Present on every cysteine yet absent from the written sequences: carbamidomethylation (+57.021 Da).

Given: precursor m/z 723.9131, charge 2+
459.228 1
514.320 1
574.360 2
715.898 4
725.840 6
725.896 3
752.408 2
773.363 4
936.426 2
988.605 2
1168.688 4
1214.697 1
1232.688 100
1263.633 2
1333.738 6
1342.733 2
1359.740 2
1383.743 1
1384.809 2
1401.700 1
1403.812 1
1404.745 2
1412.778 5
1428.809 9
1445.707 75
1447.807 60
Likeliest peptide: ITPM[Oxidation]K[hydroxyisobutyryl]SLNLSLK (confidence 0.35) / none of these (confidence 0.65)
Observed mass: 1445.812 Da
Matched peaks:
574.360 y5
988.605 y8
1232.688 y10
1333.738 y11
459.228 b4
1168.688 y10-CH4SO
1214.697 y10-H2O

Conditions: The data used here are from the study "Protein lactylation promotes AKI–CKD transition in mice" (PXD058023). The analysed material came from Mus musculus. Experimental condition: material: kidney. Proteolysis: trypsin. MS used: timsTOF Pro. The peak lists were processed by MaxQuant, which moves fragments of known charge to their 1+ m/z.